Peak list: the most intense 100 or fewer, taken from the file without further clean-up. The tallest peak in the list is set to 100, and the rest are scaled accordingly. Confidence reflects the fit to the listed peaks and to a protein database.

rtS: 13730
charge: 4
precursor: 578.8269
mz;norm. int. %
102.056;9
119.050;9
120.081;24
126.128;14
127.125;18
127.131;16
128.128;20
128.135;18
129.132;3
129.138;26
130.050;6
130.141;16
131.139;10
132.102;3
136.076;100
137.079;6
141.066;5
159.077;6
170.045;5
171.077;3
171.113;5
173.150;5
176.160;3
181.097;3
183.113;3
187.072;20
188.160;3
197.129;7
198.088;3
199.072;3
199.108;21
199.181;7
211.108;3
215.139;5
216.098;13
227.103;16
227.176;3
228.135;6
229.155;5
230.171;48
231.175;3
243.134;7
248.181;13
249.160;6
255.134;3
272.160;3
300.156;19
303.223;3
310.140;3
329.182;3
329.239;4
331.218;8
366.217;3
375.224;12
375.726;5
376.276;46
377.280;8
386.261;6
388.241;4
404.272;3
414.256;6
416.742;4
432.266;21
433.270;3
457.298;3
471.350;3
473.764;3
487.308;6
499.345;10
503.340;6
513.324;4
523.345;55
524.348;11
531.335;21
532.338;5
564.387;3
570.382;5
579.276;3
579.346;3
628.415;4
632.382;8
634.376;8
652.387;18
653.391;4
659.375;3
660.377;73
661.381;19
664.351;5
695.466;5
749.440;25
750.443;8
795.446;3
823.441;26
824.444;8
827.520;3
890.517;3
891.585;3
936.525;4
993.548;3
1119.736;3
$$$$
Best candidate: (tmt)-TTVEYLGELLNTPEFK(tmt), 0.99
Monoisotopic mass: 2311.2717 Da | Mass error: +2.9 ppm | Cleavages seen: 11 of 15 | Observed mass: 2311.278 Da | Order not fixed by the main ion series: E8-T12
Identified fragments:
376.28: y1
523.35: y2
652.39: y3
749.44: y4
375.22: y4++
331.22: b1
432.27: b2
531.34: b3
660.38: b4
823.44: b5
936.53: b6
993.55: b7
634.38: y3-H2O
366.22: y4-H2O++
416.74: y5-H2O++
473.76: y6-H2O++
414.26: b2-H2O
513.32: b3-H2O
303.22: a1
404.27: a2
503.34: a3
632.38: a4
795.45: a5
159.08: GE-CO internal
171.11: LG internal
181.10: TP-H2O internal
187.07: GE internal
198.09: NT-H2O internal
199.11: TP internal
199.18: LL-CO internal
215.14: EL-CO internal
216.10: NT internal
227.10: PE internal
227.18: LL internal
228.14: LN internal
243.13: EL internal
300.16: LGE internal
329.18: LNT internal
102.06: imm(E)
120.08: imm(F)
136.08: imm(Y)
230.17: intact tag
126.13: tag reporter
127.13: tag reporter
127.13: tag reporter
128.13: tag reporter
128.14: tag reporter
129.13: tag reporter
129.14: tag reporter
130.14: tag reporter
131.14: tag reporter
137.08: imm(Y) iso1
231.18: intact tag iso1
375.73: y4++ iso1
377.28: y1 iso1
433.27: b2 iso1
524.35: y2 iso1
532.34: b3 iso1
653.39: y3 iso1
661.38: b4 iso1
750.44: y4 iso1
824.44: b5 iso1

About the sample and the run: The sample comes from Emiliania huxleyi. The proteins were cleaved with trypsin. For these measurements the instrument was Q Exactive HF and fragmentation was done by HCD.